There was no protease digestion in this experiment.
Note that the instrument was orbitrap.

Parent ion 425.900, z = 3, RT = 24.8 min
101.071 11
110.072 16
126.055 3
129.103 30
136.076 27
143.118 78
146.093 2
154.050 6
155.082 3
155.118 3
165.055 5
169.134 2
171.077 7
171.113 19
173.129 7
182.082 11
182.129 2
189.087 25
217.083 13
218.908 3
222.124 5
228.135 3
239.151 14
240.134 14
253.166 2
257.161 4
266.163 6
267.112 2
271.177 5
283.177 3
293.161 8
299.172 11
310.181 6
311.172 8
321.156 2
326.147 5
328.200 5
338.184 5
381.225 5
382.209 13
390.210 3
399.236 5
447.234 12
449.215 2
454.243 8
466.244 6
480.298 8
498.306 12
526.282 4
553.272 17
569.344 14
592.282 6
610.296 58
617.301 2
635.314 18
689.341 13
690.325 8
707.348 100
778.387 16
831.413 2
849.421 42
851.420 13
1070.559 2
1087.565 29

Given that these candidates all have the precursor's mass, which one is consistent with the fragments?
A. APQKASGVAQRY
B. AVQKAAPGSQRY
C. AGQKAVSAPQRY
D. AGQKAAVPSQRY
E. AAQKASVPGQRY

Answer: B
Looking at matched b and y ions, we get 3 for A, 12 for B, 3 for C, 4 for D and 4 for E.

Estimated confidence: high
Fragment assignments: y6 = 707.35; a2 = 143.12; y5 = 610.30; y8 = 849.42; y10-H2O = 1087.57; imm. Y = 136.08; b2 = 171.11; y4 = 553.27; y7 = 778.39; AAP internal = 240.13; b6 = 569.34; y6-H2O = 689.34; b5 = 498.31; imm. Q = 101.07; y1 = 182.08; b3 = 299.17; y6-NH3 = 690.33; b5-H2O = 480.30; y5-H2O = 592.28; y3 = 466.24; QKA internal = 328.20; a3 = 271.18; QKAA internal = 399.24; y2 = 338.18; QK internal = 257.16; VQ internal = 228.14; PG internal = 155.08; y8-H2O = 831.41; y3-NH3 = 449.22; y2-NH3 = 321.16